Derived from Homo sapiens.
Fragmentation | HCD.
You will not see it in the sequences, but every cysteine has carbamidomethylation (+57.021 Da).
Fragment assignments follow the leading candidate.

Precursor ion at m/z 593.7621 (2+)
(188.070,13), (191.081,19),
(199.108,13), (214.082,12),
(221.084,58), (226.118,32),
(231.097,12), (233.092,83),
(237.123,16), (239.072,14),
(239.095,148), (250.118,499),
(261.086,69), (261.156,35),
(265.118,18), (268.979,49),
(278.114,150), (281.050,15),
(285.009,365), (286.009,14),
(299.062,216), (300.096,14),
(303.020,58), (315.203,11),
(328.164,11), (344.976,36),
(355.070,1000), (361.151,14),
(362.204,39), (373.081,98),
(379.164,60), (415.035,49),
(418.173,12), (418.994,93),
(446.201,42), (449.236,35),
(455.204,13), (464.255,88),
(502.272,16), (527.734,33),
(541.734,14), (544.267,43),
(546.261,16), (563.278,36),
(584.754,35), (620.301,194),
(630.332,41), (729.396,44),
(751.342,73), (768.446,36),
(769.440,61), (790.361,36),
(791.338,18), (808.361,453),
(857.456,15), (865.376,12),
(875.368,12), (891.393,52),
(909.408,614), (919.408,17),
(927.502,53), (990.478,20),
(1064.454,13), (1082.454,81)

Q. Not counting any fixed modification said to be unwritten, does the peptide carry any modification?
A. None to report.

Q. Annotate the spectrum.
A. 261.156 (y2), 362.204 (y3), 449.236 (y4), 563.278 (y5), 620.301 (y6), 751.342 (y7), 808.361 (y8), 909.408 (y9), 278.114 (b2), 379.164 (b3), 791.338 (y8-NH3), 891.393 (y9-H2O), 446.201 (y9-H2O 2+), 527.734 (y10-H2O 2+), 261.086 (b2-NH3), 361.151 (b3-H2O), 418.173 (b4-H2O), 250.118 (a2), 584.754 (precursor-H2O 2+), 237.123 (int. YT-CO), 265.118 (int. YT)

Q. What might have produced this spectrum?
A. NYTGMGNSTNK - 0.99